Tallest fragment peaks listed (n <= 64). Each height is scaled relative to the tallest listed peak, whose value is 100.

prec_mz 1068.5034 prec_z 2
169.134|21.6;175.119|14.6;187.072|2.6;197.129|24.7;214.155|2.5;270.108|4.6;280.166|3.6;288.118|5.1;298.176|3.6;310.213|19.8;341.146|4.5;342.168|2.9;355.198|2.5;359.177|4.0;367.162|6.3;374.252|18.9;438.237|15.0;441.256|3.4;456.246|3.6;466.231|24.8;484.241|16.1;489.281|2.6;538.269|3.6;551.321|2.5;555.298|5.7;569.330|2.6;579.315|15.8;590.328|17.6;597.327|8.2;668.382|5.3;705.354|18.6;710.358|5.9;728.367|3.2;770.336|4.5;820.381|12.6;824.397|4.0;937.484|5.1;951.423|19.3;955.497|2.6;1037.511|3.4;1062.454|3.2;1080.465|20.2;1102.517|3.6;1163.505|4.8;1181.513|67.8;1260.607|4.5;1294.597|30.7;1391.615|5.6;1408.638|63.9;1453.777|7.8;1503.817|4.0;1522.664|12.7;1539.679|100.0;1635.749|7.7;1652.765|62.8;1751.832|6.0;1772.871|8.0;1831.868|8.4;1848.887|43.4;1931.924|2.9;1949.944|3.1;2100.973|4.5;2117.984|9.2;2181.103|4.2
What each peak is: 175.119 y1 +R, 374.252 y3 +AK, 489.281 y4 +D, 590.328 y5 +T, 705.354 y6 +D, 820.381 y7 +D, 951.423 y8 +M, 1080.465 y9 +E, 1181.513 y10 +T, 1294.597 y11 +L, 1408.638 y12 +N, 1539.679 y13 +M, 1652.765 y14 +I, 1751.832 y15 +V, 1848.887 y16 +P, 1949.944 y17 +T, 187.072 b2 +EG, 288.118 b3 +T, 484.241 b5 +PV, 597.327 b6 +I, 728.367 b7 +M, 955.497 b9 +NL, 1062.454 y9-H2O, 1163.505 y10-H2O, 1391.615 y12-NH3, 1522.664 y13-NH3, 1635.749 y14-NH3, 1831.868 y16-NH3, 1931.924 y17-H2O, 270.108 b3-H2O, 367.162 b4-H2O, 466.231 b5-H2O, 579.315 b6-H2O, 710.358 b7-H2O, 824.397 b8-H2O, 937.484 b9-H2O, 456.246 a5, 569.330 a6, 169.134 int(PV-CO), 197.129 int(PV), 280.166 int(TPV-H2O), 298.176 int(TPV), 310.213 int(PVI), 355.198 int(GTPV), 359.177 int(IMN), 441.256 int(PVIM), 555.298 int(PVIMN), 668.382 int(PVIMNL)
First choice: EGTPVIMNLTEMDDTDAKR (99%)
Mods: none
Precursor error: +2.2 ppm
Bonds covered: 16 of 18
Protein: Cell division protein SepF (sepF2, A0ABY3Z9D7)
Residues: 138-156
Organism: Streptomyces rimosus
Precursor neutral mass: 2134.992 Da
Order not fixed by the main ion series: E1-G2, A17-K18

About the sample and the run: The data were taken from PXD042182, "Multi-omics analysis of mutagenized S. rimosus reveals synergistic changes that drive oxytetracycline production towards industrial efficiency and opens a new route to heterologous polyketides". This one is from Streptomyces rimosus subsp. rimosus. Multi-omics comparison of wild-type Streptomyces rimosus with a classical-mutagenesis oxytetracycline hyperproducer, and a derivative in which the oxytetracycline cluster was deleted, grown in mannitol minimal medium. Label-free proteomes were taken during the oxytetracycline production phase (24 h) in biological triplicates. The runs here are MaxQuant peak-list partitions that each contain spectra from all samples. Experimental condition: material: cells. Proteolysis was carried out with trypsin. The peptides were measured on Q Exactive HF. Fragment peaks have been charge-reduced to 1+ wherever their charge could be determined.